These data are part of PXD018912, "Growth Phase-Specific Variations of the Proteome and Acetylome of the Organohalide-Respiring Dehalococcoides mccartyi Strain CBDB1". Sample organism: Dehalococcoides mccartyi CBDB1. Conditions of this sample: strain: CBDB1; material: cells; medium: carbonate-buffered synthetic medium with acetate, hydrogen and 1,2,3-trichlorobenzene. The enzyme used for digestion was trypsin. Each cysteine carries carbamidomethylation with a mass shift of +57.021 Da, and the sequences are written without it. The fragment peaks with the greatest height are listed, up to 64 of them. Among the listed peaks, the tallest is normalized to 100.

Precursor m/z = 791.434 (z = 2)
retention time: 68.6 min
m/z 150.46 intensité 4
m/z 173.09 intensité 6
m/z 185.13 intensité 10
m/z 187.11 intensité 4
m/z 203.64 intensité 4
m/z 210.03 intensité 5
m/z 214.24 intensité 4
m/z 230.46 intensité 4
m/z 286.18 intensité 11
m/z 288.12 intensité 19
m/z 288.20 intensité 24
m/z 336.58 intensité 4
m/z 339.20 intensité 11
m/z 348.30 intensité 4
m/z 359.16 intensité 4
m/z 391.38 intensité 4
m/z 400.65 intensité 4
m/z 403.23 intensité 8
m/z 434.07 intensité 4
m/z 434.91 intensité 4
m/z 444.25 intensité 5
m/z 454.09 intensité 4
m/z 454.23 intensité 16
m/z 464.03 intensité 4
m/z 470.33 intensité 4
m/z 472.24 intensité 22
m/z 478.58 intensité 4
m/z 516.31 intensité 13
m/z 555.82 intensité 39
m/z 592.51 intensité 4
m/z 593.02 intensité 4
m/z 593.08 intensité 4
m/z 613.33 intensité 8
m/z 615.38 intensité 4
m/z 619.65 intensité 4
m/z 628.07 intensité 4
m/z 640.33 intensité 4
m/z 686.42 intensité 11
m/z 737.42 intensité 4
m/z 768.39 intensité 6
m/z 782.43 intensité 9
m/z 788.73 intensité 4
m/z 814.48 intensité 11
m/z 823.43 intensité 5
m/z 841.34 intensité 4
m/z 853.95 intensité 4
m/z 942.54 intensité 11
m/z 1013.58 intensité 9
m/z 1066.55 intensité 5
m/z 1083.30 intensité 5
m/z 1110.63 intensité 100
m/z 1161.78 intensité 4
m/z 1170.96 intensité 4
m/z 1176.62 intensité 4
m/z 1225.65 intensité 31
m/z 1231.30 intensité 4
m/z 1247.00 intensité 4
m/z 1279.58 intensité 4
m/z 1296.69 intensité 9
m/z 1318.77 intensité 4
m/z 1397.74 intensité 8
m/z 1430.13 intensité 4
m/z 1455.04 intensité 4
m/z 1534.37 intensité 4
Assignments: 1110.63: y10; 555.82: y10²⁺; 1225.65: y11; 288.20: y2; 472.24: b5; 288.12: TAD internal; 454.23: b5-H2O; 516.31: y4; 686.42: y6; 286.18: b3; 942.54: y8; 814.48: y7; 339.20: b4-H2O; 185.13: b2; 1296.69: y12; 1013.58: y9; 782.43: precursor-H2O²⁺; 613.33: y11²⁺; 1397.74: y13; 403.23: y3; 768.39: b8; 173.09: AT internal; 444.25: a5; 1066.55: b11; 615.38: y5; 640.33: b7; 359.16: ATAD internal
Peptide: LATADPAQQAVLDLR
ID confidence: 99%
Close rivals: none found
Chemical formula: C68H116N20O23 | Monoisotopic mass: 1580.8522 Da | Bond coverage: 12 of 14 | Stretches of unproven order: L1-A2, L14-R15